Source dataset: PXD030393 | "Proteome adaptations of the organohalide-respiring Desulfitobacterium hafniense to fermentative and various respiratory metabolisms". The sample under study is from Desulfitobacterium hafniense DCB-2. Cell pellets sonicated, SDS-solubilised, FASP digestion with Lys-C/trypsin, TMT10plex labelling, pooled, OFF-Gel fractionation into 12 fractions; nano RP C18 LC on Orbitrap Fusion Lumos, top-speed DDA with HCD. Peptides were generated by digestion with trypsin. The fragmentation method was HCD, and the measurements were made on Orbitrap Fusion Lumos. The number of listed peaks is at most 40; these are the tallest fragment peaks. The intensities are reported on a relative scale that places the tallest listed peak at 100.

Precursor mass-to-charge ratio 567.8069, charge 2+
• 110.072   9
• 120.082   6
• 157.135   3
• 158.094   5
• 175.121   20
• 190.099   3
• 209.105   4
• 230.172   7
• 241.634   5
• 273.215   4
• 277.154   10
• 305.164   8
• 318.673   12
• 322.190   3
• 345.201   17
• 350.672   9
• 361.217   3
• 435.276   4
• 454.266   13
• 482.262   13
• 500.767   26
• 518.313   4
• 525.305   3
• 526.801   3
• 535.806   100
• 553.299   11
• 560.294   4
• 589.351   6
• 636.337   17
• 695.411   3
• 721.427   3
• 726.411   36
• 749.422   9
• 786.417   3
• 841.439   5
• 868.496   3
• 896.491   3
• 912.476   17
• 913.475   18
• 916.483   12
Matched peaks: [(175.121, "y1"), (322.190, "y2"), (435.276, "y3"), (345.201, "b1"), (482.262, "b2"), (553.299, "b3"), (350.672, "b4^2"), (158.094, "y1-NH3"), (305.164, "y2-NH3"), (518.313, "y4-CH4SO"), (589.351, "y5-CH4SO"), (726.411, "y6-CH4SO"), (636.337, "b4-CH4SO"), (749.422, "b5-CH4SO"), (896.491, "b6-CH4SO"), (454.266, "a2"), (525.305, "a3"), (535.806, "parent-CH4SO^2"), (110.072, "imm(H)"), (120.082, "imm(F)"), (230.172, "whole tag")]
Interpretation: [+229.1629]-DHAM[+15.9949]LFR
Chance of being right: 99%
Elemental formula: C47[13C]4H80N13[15N]O13S
Theoretical neutral mass: 1133.5855 Da
Intensity explained: 68%
Cleavages seen: 6 of 6
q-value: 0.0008
Protein match: Ferritin (Dhaf_2260, B8FST0)
Protein positions: 52-58
Taxon: Desulfitobacterium hafniense
Measured neutral mass: 1133.599 Da
Residues whose order the peaks leave open: none